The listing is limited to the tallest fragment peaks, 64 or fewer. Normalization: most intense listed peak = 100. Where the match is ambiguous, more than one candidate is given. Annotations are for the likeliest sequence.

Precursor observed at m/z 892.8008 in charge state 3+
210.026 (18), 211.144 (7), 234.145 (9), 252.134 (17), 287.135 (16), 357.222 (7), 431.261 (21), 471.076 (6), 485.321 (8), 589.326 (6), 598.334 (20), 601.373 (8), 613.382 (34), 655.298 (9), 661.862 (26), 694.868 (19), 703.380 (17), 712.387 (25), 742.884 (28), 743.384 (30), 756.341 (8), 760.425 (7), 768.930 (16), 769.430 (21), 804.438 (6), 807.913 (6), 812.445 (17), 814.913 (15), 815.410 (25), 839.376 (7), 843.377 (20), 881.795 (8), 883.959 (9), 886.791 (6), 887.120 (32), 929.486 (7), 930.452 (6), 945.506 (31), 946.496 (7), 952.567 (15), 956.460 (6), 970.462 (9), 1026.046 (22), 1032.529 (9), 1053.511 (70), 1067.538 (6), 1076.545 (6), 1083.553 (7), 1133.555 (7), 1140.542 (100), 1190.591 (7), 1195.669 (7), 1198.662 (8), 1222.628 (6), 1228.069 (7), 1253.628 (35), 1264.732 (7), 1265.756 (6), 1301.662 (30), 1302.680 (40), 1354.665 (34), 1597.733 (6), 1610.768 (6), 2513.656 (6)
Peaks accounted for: 234.145 (y2), 655.298 (y5), 756.341 (y6), 843.377 (y7), 956.460 (y8), 1053.511 (y9), 1140.542 (y10), 1253.628 (y11), 1354.665 (y12), 357.222 (b3), 485.321 (b4), 613.382 (b5), 952.567 (b8), 661.862 (b11²⁺), 712.387 (b12²⁺), 768.930 (b13²⁺), 812.445 (b14²⁺), 589.326 (b10-NH3²⁺), 703.380 (b12-H2O²⁺), 886.791 (precursor-H2O³⁺), 887.120 (precursor-NH3³⁺), 211.144 (internal PL), 769.430 (b13²⁺ 13C)
Match: RSLKQPLEQNQTISPLSTYEESK
Conf.: 99%
Modified residues: none; Elemental formula: C115H190N32O41; Calculated monoisotopic mass: 2675.3766 Da; Bonds covered: 13 of 22; Protein match: Zinc finger protein 148 (ZNF148, Q9UQR1); Observed mass: 2675.381 Da

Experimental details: Biological source: Homo sapiens. Experimental condition: treatment: SP1 motif DNA; method: label-free; reduction/alkylation: DTT and iodoacetamide. Peptides were produced with trypsin as the protease. Fragmented by HCD.